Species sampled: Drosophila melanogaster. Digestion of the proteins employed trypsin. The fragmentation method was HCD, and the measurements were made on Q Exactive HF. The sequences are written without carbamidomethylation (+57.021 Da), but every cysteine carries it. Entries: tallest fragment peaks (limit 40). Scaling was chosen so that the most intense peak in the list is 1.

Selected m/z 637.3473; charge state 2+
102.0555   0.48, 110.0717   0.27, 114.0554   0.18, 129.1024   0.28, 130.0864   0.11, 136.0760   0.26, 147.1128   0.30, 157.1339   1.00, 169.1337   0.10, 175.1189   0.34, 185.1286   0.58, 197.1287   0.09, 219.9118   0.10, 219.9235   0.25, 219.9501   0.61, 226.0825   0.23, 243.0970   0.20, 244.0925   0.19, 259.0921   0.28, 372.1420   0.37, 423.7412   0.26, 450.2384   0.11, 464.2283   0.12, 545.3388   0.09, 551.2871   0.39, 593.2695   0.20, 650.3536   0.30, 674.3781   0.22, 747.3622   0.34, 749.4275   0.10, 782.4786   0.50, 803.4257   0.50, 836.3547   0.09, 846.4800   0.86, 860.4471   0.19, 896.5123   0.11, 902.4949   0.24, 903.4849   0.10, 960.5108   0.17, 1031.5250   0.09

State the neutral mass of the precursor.
In daltons, 1272.680, from (m/z − 1.00728) × 2.

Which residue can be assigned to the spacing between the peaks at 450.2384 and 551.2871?
The gap amounts to 101.0487; the matching residue is threonine (T) at residue mass 101.0477.

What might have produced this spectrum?
1) ALENPVVTGM(+15.99)VK | firm, 99%

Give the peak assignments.
| m/z | ion |
|---|---|
| 102.0555 | E immonium |
| 129.1024 | y1-H2O |
| 130.0864 | y1-NH3 |
| 147.1128 | y1 |
| 157.1339 | a2 |
| 185.1286 | b2 |
| 423.7412 | y8^2 |
| 450.2384 | y4 |
| 551.2871 | y5 |
| 650.3536 | y6 |
| 749.4275 | y7 |
| 782.4786 | y8-CH4SO |
| 846.4800 | y8 |
| 960.5108 | y9 |